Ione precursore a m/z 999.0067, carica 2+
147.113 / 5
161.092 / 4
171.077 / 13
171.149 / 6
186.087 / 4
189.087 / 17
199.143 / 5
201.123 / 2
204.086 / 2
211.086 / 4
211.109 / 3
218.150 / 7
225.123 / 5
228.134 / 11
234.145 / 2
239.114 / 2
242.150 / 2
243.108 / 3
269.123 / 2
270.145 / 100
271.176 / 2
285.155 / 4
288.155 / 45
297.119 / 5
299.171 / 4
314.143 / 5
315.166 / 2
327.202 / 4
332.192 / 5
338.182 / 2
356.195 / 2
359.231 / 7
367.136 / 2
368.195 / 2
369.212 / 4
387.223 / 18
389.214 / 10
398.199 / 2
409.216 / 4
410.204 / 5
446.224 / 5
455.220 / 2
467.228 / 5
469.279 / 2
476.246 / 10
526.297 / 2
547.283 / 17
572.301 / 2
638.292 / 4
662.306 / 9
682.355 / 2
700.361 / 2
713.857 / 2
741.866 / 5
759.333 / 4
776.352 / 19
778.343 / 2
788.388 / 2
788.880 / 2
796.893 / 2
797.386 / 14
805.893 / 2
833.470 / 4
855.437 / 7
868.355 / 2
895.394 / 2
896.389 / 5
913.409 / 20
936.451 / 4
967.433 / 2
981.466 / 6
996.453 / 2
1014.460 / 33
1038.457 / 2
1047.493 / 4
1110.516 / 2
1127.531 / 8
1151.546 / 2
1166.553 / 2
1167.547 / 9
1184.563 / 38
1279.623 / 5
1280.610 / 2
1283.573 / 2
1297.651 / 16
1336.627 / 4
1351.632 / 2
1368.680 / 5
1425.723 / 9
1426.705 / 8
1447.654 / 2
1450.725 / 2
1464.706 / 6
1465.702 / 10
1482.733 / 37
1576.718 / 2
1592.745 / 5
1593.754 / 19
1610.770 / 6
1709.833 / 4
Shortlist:
- STVVQGGALGITHNDASGNAK: confident, 99%
Modifications: none | Molecular formula: C82H137N27O31 | Precursor error: +0.7 ppm | Measured neutral mass: 1995.999 Da
Peaks accounted for: y1 147.11, y2 218.15, y3 332.19, y4 389.21, y5 476.25, y6 547.28, y7 662.31, y8 776.35, y9 913.41, y10 1014.46, y11 1127.53, y12 1184.56, y13 1297.65, y14 1368.68, y16 1482.73, y16^2 741.87, y17 1610.77, y17^2 805.89, y18^2 855.44, b2 189.09, b3 288.16, b4 387.22, b6 572.30, b8 700.36, b15 1450.73, y2-NH3 201.12, y3-NH3 315.17, y8-NH3 759.33, y9-H2O 895.39, y9-NH3 896.39, y10-H2O 996.45, y11-NH3 1110.52, y12-H2O 1166.55, y12-NH3 1167.55, y13-H2O 1279.62, y13-NH3 1280.61, y16-H2O 1464.71, y16-NH3 1465.70, y17-NH3 1593.75, y17-H2O^2 796.89, y17-NH3^2 797.39, b2-H2O 171.08, b3-H2O 270.15, b4-H2O 369.21, b8-H2O 682.36, a2 161.09, a4 359.23, int(VV-CO) 171.15, int(QG) 186.09, int(VV) 199.14, int(VQ) 228.13, int(TH) 239.11, int(GAL) 242.15, int(QGG) 243.11, int(VQG) 285.16, int(GGAL) 299.17, int(QGGA) 314.14, int(VVQ) 327.20, int(HND) 367.14, int(GITH) 409.22

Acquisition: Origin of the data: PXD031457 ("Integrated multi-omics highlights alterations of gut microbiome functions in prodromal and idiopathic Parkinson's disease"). Sample details: organism: human gut metagenome; material: feces. Protease: trypsin. Acquisition instrument: Q Exactive HF.